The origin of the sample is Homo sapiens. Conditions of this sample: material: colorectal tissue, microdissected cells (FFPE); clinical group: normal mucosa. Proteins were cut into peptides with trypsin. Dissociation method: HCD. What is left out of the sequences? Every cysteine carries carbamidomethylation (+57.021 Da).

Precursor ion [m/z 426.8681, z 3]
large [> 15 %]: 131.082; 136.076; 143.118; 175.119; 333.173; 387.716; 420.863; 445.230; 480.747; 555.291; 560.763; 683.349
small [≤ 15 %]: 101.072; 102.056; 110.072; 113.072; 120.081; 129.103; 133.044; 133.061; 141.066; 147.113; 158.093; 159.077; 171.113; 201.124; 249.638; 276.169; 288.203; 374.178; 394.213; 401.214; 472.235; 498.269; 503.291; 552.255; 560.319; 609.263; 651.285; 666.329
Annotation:
mz,ion
175.119,y1
276.169,y2
503.291,y4
387.716,y6++
445.230,y7++
480.747,y8++
560.763,y9++
374.178,y9+++
159.077,b2
158.093,y1-NH3
472.235,y8-NH3++
552.255,y9-NH3++
141.066,b2-H2O
131.082,a2
420.863,p-H2O+++
133.044,immonium C(cam)
Possible sequences:
- GTCADRDNLTR: confident
Modifications: only the fixed ones
Elemental formula: C48H83N19O20S
Monoisotopic mass: 1277.5782 Da
Error: +3.3 ppm
From protein: Caspase-6 (CASP6, P55212)
Position in protein: 66-76
Organism: Homo sapiens
Order not fixed by the main ion series: G1-T2, R6-D7, N8-L9